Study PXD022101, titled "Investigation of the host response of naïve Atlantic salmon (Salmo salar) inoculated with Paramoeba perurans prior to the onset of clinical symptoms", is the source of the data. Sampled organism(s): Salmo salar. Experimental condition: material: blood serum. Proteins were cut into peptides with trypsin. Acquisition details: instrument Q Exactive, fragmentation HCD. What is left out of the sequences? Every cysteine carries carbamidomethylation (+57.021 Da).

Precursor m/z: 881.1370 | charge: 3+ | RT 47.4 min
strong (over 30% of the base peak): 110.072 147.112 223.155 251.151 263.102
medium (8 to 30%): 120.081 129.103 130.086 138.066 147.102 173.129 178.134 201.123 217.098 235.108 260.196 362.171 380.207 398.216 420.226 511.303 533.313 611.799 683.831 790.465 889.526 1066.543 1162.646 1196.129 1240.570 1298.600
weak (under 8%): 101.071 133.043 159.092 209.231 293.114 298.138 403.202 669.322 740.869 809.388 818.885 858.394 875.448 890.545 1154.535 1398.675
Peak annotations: 223.16 = a(2), 110.07 = Imm-H, 251.15 = b(2), 147.11 = y(1), 380.21 = b(3)-H2O, 120.08 = Imm-F, 235.11 = internal FS, 1162.65 = y(11), 129.10 = y(1)-H2O, 889.53 = y(8), 398.22 = b(3), 511.30 = b(4), 683.83 = b(12)^2+, 130.09 = y(1)-NH3, 260.20 = y(2), 790.47 = y(7), 201.12 = internal IS, 1196.13 = y(22)^2+, 173.13 = internal IS-CO, 611.80 = b(10)^2+, 217.10 = internal FS-H2O, 875.45 = prec-NH3^3+, 818.89 = b(15)-NH3^2+, 101.07 = Imm-Q
Leading candidate: HIFLPFSHENSGISSVVTQSLTLK
Posterior probability: 90%
Modifications: none
Theoretical neutral mass: 2640.3912 Da
Precursor mass error: -0.7 ppm
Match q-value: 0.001
Protein: Apolipoprotein B-100 (apoba, A0A1S3SQ44)
Location: 253-276
Protein's organism: Salmo salar
Neutral mass: 2640.389 Da
Stretches of unproven order: H1-I2, P5-N10, S11-G12, S14-V16, T18-T22
Another precursor seems to contribute: FDVTGSCSMELLCIK, 2+, precursor 880.41. Ions: 263.10 = b(2), 362.17 = b(3), 420.23 = y(3), 533.31 = y(4), 1240.57 = y(10)